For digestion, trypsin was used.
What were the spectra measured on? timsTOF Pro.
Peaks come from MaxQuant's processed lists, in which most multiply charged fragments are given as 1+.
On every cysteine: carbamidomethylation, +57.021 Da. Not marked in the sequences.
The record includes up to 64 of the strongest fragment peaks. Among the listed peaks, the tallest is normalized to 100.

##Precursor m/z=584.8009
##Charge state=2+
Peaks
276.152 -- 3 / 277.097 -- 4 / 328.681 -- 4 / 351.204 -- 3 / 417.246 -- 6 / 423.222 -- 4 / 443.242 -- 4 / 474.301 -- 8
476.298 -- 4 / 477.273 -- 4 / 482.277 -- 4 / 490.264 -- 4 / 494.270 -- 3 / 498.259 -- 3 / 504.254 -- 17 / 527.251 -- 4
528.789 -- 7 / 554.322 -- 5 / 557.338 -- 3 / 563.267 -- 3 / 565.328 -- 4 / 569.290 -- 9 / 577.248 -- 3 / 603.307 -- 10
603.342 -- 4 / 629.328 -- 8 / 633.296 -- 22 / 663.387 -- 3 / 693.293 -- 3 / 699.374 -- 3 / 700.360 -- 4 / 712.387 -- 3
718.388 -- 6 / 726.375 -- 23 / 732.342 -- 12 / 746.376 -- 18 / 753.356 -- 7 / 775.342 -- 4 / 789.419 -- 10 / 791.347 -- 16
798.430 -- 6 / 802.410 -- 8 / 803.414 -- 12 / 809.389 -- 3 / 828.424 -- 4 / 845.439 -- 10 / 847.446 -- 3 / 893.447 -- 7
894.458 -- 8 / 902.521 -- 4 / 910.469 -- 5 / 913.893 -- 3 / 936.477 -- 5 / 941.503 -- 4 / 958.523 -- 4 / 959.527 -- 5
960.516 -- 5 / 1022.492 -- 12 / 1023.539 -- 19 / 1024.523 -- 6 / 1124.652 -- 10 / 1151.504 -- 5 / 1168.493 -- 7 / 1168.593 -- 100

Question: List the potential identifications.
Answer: [-17.0265]-QAALHELFEK
Assignment confidence: secure

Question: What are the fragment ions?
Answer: 276.152 y2, 423.222 y3, 802.410 y6, 504.254 b5, 633.296 b6, 746.376 b7, 893.447 b8, 1022.492 b9, 718.388 a7, 1168.593 precursor, 894.458 b8 iso1

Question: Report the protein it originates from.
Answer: Cilia- and flagella-associated protein 141 (Cfap141, Q9D9D9), residues 71 to 80.

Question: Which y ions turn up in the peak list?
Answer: y2, y3 and y6.